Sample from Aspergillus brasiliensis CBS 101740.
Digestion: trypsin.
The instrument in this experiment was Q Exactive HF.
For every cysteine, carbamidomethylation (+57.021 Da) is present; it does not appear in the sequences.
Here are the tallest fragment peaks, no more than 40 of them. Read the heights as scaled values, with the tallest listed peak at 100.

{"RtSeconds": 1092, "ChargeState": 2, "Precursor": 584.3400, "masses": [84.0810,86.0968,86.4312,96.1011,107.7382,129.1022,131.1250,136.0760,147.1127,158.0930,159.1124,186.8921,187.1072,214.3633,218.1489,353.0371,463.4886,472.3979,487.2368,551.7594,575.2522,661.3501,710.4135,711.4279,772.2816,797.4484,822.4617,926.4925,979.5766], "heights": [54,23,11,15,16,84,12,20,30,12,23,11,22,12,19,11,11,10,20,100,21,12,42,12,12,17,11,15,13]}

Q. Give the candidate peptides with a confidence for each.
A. KLESPPGLQAK
Estimated probability: 99%
Runners-up: nothing close

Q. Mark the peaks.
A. {"129.1022": "y1-H2O", "84.0810": "immonium K-NH3", "710.4135": "y7", "147.1127": "y1", "86.0968": "immonium L/I", "218.1489": "y2", "797.4484": "y8", "926.4925": "y9", "822.4617": "b8"}

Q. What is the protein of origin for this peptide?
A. Phosphoacetylglucosamine mutase (ASPBRDRAFT_629961, A0A1L9UG57), residues 481 to 491.